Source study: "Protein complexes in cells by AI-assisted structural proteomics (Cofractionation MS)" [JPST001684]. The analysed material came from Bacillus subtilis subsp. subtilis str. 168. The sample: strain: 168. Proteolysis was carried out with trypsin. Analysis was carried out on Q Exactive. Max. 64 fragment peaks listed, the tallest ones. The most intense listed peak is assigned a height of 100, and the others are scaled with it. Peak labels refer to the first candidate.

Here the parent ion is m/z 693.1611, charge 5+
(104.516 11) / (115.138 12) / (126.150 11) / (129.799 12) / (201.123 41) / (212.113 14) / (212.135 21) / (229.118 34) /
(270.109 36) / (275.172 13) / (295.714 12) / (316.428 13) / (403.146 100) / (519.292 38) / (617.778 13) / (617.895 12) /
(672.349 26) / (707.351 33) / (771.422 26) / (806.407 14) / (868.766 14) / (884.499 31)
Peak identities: y2+ at 275.172, y4+ at 519.292, y6+ at 707.351, b6+ at 672.349, b7+ at 771.422, b8+ at 884.499
Top hit: VRGMDIVIVTTANTDEEARELLTQVGMPFQK - uncertain, 60%